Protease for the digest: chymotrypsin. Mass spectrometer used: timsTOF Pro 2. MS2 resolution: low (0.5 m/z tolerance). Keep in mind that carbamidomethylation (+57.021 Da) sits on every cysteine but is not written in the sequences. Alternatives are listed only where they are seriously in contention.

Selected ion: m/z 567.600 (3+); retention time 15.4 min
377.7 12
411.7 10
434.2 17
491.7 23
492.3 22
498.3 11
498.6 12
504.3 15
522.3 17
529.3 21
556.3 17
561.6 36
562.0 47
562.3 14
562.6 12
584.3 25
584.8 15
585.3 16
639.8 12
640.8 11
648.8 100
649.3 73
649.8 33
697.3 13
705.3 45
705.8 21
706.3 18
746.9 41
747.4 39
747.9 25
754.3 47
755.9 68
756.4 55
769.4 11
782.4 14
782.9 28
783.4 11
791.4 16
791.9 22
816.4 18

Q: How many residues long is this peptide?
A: It has 16 residues.

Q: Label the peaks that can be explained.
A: 754.3 [b7] | 377.7 [b7 2+] | 434.2 [b8 2+] | 491.7 [b9 2+] | 584.3 [b11 2+] | 648.8 [b12 2+] | 705.3 [b13 2+] | 755.9 [b14 2+] | 791.4 [b15 2+] | 562.0 [parent-H2O 3+]

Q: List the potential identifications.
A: KHMDGGQIDGQEITAT
Match confidence: near certain, 99%

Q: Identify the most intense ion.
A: The ion at m/z 648.8 is b12 2+, corresponding to the first 12 residues (KHMDGGQIDGQE), charge 2+.